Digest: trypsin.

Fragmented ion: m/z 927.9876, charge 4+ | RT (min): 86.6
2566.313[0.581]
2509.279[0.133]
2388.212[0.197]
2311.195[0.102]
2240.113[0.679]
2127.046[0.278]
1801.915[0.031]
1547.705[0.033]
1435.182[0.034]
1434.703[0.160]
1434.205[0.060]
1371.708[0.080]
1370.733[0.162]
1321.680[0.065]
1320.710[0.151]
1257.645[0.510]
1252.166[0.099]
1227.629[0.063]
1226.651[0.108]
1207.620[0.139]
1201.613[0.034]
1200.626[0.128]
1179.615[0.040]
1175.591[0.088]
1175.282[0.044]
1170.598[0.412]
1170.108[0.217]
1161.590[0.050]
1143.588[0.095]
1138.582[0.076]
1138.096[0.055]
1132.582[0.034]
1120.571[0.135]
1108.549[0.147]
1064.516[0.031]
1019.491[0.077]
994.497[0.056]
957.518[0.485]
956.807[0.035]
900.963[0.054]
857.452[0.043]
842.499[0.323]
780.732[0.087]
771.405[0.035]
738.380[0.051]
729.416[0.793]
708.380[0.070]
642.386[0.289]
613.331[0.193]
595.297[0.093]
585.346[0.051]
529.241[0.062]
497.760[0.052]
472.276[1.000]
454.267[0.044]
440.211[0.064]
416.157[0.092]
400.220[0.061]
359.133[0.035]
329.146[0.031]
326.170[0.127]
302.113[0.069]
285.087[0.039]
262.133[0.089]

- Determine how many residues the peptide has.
  A total of 34 residues.

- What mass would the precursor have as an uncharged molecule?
  Neutral mass: 3707.921 Da; formula: (m/z − 1.00728) × 4.

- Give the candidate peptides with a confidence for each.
  GKDVNVPFHNVLPM[+15.9949]VHPNDLVIGGWDISGLPLDK, 0.99

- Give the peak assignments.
  302.113  internal WD
326.170  internal PLD
329.146  internal DVN
359.133  internal GWD
400.220  b4
416.157  internal GGWD
440.211  internal PNDL
454.267  y4-H2O
472.276  y4
497.760  b9²⁺
595.297  internal PFHNV
613.331  b6
642.386  y6
708.380  internal PFHNVL
729.416  y7
842.499  y8
857.452  b8
900.963  b16²⁺
957.518  y9
994.497  b9
1108.549  b10
1120.571  b20²⁺
1138.096  y21-NH3²⁺
1143.588  y10
1161.590  b21-NH3²⁺
1170.108  b21²⁺
1175.282  y32³⁺
1200.626  y11
1207.620  b11
1226.651  b22²⁺
1257.645  y12
1320.710  b12
1370.733  y13
1434.205  b26²⁺
1434.703  b26²⁺ iso1
2127.046  b19
2240.113  b20
2509.279  b23
2566.313  b24

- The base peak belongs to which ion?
  The ion at m/z 472.276 is y4, corresponding to the last 4 residues (PLDK), charge 1+.